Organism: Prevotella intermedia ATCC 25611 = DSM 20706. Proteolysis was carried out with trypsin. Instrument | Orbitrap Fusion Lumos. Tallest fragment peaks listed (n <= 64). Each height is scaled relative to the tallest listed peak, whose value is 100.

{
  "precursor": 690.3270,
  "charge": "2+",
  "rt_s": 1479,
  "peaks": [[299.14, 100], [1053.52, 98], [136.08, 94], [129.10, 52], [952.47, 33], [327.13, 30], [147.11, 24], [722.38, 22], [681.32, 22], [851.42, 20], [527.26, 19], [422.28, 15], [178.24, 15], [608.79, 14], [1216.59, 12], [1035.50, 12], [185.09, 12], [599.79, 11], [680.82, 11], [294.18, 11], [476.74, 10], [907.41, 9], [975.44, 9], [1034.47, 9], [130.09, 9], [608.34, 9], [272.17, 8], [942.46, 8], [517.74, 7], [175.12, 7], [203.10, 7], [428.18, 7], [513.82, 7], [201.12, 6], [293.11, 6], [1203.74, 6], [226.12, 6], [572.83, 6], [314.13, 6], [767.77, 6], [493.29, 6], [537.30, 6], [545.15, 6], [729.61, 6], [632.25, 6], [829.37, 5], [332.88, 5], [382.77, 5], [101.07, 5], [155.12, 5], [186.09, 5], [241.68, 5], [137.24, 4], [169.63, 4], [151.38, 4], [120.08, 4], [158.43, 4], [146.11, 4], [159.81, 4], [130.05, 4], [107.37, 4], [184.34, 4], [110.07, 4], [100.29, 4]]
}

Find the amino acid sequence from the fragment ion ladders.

From precursor m/z 690.3270 and charge 2+, the neutral mass comes to 1378.639 Da.

y series read C-terminus first; origin at water plus a proton (19.018):
y1 147.11: +128.09 = K
y2 294.18: +147.07 = F
y3 422.28: +128.10 = K
y4 537.30: +115.02 = D
y5 608.34: +71.04 = A
y6 722.38: +114.04 = N
y7 851.42: +129.04 = E
y8 952.47: +101.05 = T
y9 1053.52: +101.05 = T
y10 1216.59: +163.07 = Y
Spacing between the final y ion and MH+: 163.06 = Y

Starting from a proton (1.007), the b series reads from the N-terminus:
b2 327.13: +326.12 = perhaps Y + Y
b3 428.18: +101.05 = T

The peptide matched here is YYTTENADKFK; its mass is calculated as 1378.640 Da.

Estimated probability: 0.99
Ion assignments: Imm-F (120.08); y1-H2O (129.10); y1-NH3 (130.09); Imm-Y (136.08); y1 (147.11); internal-TT-H2O (185.09); internal-NA (186.09); internal-TT (203.10); y2 (294.18); a2 (299.14); b2 (327.13); y3 (422.28); b3 (428.18); y8 2+ (476.74); y9 2+ (527.26); y4 (537.30); y10-H2O 2+ (599.79); y5 (608.34); y10 2+ (608.79); prec-H2O 2+ (681.32); y6 (722.38); y7 (851.42); y8 (952.47); y9-H2O (1035.50); y9 (1053.52); y10 (1216.59)